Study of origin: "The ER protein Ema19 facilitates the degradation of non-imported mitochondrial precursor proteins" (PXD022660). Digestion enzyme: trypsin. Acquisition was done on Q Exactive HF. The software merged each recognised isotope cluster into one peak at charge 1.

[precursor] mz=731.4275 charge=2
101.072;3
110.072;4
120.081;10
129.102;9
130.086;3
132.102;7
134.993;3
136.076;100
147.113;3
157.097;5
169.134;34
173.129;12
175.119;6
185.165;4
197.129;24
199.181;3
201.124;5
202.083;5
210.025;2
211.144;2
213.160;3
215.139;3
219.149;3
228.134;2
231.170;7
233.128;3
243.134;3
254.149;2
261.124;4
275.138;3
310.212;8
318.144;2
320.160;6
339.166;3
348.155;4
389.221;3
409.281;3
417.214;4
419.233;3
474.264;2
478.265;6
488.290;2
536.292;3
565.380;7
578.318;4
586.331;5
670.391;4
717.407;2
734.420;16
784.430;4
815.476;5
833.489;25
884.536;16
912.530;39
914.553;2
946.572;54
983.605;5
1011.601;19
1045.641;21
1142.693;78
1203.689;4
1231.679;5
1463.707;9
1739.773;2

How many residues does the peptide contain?
Number of residues: 13.

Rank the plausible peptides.
VGYPVLVRPSYVL
ID confidence: near certain
Alternatives: none close

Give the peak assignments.
129.102 a2, 132.102 y1, 136.076 immonium Y, 157.097 b2, 169.134 int(PV-28), 197.129 int(PV), 213.160 y2-18, 231.170 y2, 233.128 int(YP-28), 261.124 int(YP), 310.212 int(PVL), 318.144 int(GYP), 320.160 b3, 348.155 int(PSY), 389.221 a4, 409.281 int(PVLV), 417.214 b4, 565.380 int(PVLVR), 578.318 y5, 734.420 y6, 815.476 y7-18, 833.489 y7, 884.536 b8, 946.572 y8, 1045.641 y9, 1142.693 y10, 1203.689 a11, 1231.679 b11

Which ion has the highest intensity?
For m/z 136.076, the assignment is immonium Y: the immonium ion of tyrosine.

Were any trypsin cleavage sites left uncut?
The peptide contains none.

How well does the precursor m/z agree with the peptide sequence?
The computed m/z is 731.4268; the error is therefore +0.9 ppm.